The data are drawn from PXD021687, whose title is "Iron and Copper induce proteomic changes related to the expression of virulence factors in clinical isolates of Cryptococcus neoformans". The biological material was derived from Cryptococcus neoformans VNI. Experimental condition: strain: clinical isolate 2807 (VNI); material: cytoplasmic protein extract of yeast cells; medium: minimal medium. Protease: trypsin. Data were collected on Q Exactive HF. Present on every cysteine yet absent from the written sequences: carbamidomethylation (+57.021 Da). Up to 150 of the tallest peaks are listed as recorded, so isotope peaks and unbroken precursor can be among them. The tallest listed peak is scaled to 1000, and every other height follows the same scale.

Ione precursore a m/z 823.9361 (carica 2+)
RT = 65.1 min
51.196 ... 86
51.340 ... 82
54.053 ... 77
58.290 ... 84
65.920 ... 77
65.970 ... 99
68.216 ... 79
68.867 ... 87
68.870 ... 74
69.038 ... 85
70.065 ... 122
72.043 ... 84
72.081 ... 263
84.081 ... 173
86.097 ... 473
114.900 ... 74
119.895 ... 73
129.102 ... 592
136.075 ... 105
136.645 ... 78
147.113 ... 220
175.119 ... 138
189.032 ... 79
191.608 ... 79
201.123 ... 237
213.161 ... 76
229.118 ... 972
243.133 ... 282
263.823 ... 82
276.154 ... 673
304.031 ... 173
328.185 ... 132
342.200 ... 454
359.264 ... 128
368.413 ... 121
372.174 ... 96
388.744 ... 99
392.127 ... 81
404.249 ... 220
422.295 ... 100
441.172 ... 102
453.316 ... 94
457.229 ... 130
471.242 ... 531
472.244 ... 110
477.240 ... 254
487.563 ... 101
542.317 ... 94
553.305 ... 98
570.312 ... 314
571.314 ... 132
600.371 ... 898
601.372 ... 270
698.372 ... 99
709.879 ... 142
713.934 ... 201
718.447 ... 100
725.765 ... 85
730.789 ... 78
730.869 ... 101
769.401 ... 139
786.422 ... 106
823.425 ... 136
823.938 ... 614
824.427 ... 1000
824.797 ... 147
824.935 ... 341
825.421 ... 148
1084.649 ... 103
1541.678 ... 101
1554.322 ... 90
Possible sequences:
  VEIEVQAYDPVKKE (prob. 99%)
Modifications: none
Chemical formula: C74H119N17O25
Error: +0.8 ppm
From protein: Endoribonuclease L-PSP (CNAG_06589, J9VTD0)
Protein's organism: Cryptococcus neoformans
Labelled peaks: immonium P (70.065), immonium V (72.081), immonium K-17 (84.081), immonium L/I (86.097), immonium Y (136.075), a2 (201.123), b2 (229.118), EI internal (243.133), y2 (276.154), b3 (342.200), EIE internal (372.174), y3 (404.249), PVKK internal (453.316), b4 (471.242), b4 M+1 (472.244), a5 (542.317), b5 (570.312), b5 M+1 (571.314), y5 (600.371), y5 M+1 (601.372), b6 (698.372), y12^2+ (709.879), b7 (769.401), p^2+ (823.938)